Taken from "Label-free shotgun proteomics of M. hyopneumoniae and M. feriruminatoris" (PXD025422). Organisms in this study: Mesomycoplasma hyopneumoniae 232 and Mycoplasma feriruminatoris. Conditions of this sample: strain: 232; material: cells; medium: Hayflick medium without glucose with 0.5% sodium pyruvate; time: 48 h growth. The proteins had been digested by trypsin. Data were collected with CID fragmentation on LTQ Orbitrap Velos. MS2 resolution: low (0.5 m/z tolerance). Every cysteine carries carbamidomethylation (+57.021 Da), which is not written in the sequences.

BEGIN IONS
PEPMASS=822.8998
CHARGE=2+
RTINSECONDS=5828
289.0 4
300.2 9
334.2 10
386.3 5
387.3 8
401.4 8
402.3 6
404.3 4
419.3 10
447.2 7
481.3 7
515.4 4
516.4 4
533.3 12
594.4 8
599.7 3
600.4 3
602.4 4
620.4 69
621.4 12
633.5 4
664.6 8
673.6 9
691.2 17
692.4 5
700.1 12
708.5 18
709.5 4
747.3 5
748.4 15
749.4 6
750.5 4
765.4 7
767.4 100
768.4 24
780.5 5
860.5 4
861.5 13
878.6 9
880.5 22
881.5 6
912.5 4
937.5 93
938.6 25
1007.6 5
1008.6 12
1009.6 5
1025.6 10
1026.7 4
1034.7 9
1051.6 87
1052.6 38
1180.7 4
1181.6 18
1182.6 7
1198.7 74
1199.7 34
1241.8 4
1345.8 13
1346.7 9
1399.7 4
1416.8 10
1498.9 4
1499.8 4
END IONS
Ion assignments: 300.2: b3, 386.3: y3-H2O, 387.3: y3-NH3, 404.3: y3, 419.3: a4, 447.2: b4, 515.4: y4-H2O, 516.4: y4-NH3, 533.3: y4, 594.4: b5, 602.4: y5-H2O, 620.4: y5, 621.4: y5 iso1, 673.6: y11++, 700.1: y12-H2O++, 708.5: b6, 709.5: b6 iso1, 748.4: b7-NH3, 765.4: b7, 767.4: y6, 768.4: y6 iso1, 860.5: b8-H2O, 861.5: b8-NH3, 878.6: b8, 880.5: y7, 881.5: y7 iso1, 937.5: y8, 938.6: y8 iso1, 1007.6: b9-H2O, 1008.6: b9-NH3, 1009.6: b9-NH3 iso1, 1025.6: b9, 1026.7: b9 iso1, 1051.6: y9, 1052.6: y9 iso1, 1180.7: y10-H2O, 1181.6: y10-NH3, 1182.6: y10-NH3 iso1, 1198.7: y10, 1199.7: y10 iso1, 1241.8: b11, 1345.8: y11, 1346.7: y11 iso1, 1399.7: y12-NH3, 1416.8: y12, 1498.9: b13, 1499.8: b13 iso1
Candidate: IDAFFNGLFSEQEK (confidence 0.99)
Elemental formula: C76H109N17O24
Theoretical neutral mass: 1643.7831 Da
Precursor error: +1.2 ppm
Protein match: Solute-binding protein family 5 domain-containing protein (mhp164, Q601N8)
Residues: 809-822
Taxon: Mesomycoplasma hyopneumoniae
Neutral mass: 1643.785 Da